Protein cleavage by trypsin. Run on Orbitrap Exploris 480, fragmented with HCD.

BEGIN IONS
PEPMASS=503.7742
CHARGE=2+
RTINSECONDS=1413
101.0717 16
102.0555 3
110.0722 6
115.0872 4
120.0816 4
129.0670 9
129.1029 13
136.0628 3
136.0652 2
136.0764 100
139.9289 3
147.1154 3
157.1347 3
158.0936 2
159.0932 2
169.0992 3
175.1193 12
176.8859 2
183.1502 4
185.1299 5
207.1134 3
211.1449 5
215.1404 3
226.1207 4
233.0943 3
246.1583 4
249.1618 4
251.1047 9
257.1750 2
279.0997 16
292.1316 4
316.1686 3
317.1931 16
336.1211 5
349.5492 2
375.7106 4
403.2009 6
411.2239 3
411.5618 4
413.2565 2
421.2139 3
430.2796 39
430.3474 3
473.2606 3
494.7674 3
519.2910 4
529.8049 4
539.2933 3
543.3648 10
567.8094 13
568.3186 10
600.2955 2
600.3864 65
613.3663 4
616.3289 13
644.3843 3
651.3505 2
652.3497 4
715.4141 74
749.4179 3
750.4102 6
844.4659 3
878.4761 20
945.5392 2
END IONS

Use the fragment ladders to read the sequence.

Precursor record: m/z 503.7742 | charge 2+ | neutral mass 1005.534 Da.

y-ion series, C-terminus onward, starting at 19.018 (water plus a proton):
y1 175.1193: +156.1015 = R
y2 246.1583: +71.0390 = A
y3 317.1931: +71.0348 = A
y4 430.2796: +113.0865 = L/I
y5 543.3648: +113.0852 = L/I
y6 600.3864: +57.0216 = G
y7 715.4141: +115.0277 = D
y8 878.4761: +163.0620 = Y
Last y ion to MH+: 128.07 = possibly Q, or A + G

In the b series, reading runs from the N-terminus and begins at a proton (1.007):
b? 129.0670: +128.0597 = possibly Q, or A + G
b? 292.1316: +163.0646 = Y

From these steps alone: <gap 128.0597>YDGLLAAR. Read L as L or I.

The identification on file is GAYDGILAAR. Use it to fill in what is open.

Gap 128.0597 -> GA (128.059)
Calculated mass 1005.524 Da; observed 1005.534 Da.

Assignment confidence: high
Labelled peaks:
y1: 175.12
y2: 246.16
y3: 317.19
y4: 430.28
y5: 543.36
y6: 600.39
y7: 715.41
y8: 878.48
b2: 129.07
b3: 292.13
y1-17: 158.09
y4-17: 413.26
a2: 101.07
prec-18^2: 494.77
internal LA-28: 157.13
internal LA: 185.13
internal YD-28: 251.10
internal YD: 279.10
internal YDG: 336.12
immonium Y: 136.08